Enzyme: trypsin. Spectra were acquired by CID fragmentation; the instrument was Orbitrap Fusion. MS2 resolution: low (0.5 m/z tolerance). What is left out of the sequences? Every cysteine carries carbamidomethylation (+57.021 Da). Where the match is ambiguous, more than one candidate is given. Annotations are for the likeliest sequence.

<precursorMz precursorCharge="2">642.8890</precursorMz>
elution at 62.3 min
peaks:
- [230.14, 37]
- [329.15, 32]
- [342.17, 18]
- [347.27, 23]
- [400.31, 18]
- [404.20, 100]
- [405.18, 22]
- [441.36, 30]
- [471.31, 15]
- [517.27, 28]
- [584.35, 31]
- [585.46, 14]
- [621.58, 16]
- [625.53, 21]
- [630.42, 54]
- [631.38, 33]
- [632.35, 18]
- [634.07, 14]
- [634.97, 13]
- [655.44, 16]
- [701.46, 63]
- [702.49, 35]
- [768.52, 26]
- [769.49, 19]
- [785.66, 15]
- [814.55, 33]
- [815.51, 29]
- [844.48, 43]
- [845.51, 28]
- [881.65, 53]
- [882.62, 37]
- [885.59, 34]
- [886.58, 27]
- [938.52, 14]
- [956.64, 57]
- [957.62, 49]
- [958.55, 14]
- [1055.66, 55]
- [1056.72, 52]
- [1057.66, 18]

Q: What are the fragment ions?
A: 230.14 (b2), 329.15 (b3), 347.27 (y3), 400.31 (b4), 404.20 (y4), 405.18 (y4 13C), 471.31 (b5), 517.27 (y5), 584.35 (b6), 585.46 (b6 13C), 630.42 (y6), 634.07 (p-H2O^2), 655.44 (b7), 701.46 (y7), 702.49 (y7 13C), 768.52 (b8), 814.55 (y8), 881.65 (b9), 882.62 (b9 13C), 885.59 (y9), 938.52 (b10), 956.64 (y10), 1055.66 (y11)

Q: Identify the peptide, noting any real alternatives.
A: {"TQVAALAILGAEK": "99%"}

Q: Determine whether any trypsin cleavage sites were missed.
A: No missed sites.

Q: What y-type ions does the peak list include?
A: y3, y4, y5, y6, y7, y8, y9, y10 and y11.

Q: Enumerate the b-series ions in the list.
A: b2, b3, b4, b5, b6, b7, b8, b9 and b10.

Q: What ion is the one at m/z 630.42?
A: The ion at m/z 630.42 is y6, corresponding to the last 6 residues (ILGAEK), charge 1+.